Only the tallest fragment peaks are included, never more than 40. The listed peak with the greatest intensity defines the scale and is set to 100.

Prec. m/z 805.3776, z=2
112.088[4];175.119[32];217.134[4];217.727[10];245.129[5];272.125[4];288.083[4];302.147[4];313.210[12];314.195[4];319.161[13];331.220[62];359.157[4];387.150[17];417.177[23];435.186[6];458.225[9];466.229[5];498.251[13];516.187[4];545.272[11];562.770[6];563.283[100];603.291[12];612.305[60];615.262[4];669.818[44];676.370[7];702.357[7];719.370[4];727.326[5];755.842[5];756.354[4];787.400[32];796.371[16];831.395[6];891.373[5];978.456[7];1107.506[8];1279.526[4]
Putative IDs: {"VGDDVEFEVSSDRR": 0.99}
Formula: C66H104N20O27
Theoretical neutral mass: 1608.7380 Da
Precursor error: +1.7 ppm
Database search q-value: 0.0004
From protein: Cold shock domain-containing protein E1 (CSDE1, O75534)
Protein positions: 65-78
Order not fixed by the main ion series: F7-E8, V9-D12
Interpreted peaks: 112.088 R-17 immonium | 175.119 y1 | 272.125 b3 | 288.083 internal GDD | 313.210 y2-18 | 314.195 y2-17 | 331.220 y2 | 359.157 a4 | 387.150 b4 | 498.251 y8^2 | 562.770 y9^2 | 612.305 y10^2 | 615.262 b6 | 669.818 y11^2 | 702.357 y6-17 | 727.326 y12^2 | 755.842 y13^2 | 796.371 precursor-18^2 | 831.395 y7-17 | 891.373 b8 | 978.456 y8-17 | 1107.506 y9-17 | 1279.526 b12

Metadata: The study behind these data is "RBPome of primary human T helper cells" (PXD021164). The sample is from Homo sapiens. The study maps RNA-binding proteins (the RBPome) of primary T helper cells by UV crosslinking followed by oligo-dT RNA interactome capture and orthogonal organic phase separation. This human RNA interactome capture subset compares UV-crosslinked with non-crosslinked CD4+ T cell blasts cultured under TH0 conditions from separate donors, plus one induced regulatory T cell sample. Sample conditions: material: CD4+ T helper cells (TH0 culture); treatment: UV crosslinking; extract: oligo-dT RNA interactome capture eluate, RNase treated. Digest: trypsin. Setup: Q Exactive HF, HCD.